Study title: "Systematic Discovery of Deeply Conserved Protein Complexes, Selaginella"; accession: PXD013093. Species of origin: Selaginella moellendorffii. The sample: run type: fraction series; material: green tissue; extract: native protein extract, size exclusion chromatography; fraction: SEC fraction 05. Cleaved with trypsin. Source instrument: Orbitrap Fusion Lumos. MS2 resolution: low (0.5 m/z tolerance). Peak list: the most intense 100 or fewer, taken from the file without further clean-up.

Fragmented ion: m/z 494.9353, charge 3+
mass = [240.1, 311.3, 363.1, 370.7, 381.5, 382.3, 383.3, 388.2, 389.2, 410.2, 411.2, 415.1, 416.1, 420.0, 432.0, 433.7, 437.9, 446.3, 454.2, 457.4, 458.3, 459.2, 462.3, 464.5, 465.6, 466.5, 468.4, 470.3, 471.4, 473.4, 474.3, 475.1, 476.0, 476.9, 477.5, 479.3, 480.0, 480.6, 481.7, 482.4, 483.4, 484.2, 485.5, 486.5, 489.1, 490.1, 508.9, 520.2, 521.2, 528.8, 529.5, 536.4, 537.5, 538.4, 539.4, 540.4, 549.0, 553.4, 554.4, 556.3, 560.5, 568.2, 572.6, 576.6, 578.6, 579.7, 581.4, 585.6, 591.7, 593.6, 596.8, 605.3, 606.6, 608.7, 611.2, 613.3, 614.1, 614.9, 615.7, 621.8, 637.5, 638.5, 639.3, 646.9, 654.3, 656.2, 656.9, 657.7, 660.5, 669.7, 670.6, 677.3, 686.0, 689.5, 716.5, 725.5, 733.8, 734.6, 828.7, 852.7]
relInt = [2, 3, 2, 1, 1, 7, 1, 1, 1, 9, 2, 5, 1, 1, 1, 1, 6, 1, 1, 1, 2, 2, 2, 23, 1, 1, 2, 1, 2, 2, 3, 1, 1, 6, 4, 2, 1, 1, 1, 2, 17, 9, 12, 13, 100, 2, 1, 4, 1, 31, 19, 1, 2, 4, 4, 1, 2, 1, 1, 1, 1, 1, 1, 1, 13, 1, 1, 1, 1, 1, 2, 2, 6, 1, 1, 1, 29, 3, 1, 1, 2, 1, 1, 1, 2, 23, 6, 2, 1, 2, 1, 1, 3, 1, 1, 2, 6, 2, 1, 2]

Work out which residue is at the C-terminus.
Lysine, symbol K.

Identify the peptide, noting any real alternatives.
QQAVEVSQKPGPSK (prob. 99%)

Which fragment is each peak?
485.5 = y5; 415.1 = y8(2+); 464.5 = y9(2+); 528.8 = y10(2+); 578.6 = y11(2+); 614.1 = y12(2+); 410.2 = b4-NH3; 489.1 = parent-H2O(3+); 411.2 = b4-NH3 iso1

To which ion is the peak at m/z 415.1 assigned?
That peak, m/z 415.1, is y8(2+): the last 8 residues (SQKPGPSK), charge 2+.

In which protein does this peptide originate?
V-type proton ATPase subunit H (SELMODRAFT_444469, D8SAT3), residues 140 to 153; the same sequence is also encoded elsewhere (other genes: 1).

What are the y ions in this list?
y5, y8, y9, y10, y11 and y12.